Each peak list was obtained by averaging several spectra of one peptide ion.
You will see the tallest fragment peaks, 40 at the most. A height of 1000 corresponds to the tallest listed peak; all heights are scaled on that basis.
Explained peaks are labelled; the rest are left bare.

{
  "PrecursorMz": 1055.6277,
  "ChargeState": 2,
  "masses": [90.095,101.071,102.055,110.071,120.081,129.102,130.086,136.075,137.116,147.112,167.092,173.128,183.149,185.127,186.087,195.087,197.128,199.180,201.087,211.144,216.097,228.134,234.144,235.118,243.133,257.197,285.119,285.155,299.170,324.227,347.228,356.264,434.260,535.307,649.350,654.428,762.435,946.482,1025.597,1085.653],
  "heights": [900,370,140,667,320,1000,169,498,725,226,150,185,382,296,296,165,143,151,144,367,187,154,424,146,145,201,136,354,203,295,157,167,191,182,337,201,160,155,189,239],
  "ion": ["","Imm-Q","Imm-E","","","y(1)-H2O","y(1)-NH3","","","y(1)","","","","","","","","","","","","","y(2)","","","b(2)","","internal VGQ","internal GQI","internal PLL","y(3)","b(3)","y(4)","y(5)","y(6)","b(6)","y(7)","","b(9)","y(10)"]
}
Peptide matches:
1. KKVGQILEEPLLINTSLSK	confident
Formula: C95H168N24O29 | Theoretical neutral mass: 2109.2409 Da | Matched intensity: 45% | Cleavages seen: 11 of 18 | Source protein: Dipeptide transport ATP-binding protein DppF (dppF, P37313) | Organism: Escherichia coli

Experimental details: This sample is of Escherichia coli origin. Ion dissociation was performed by HCD.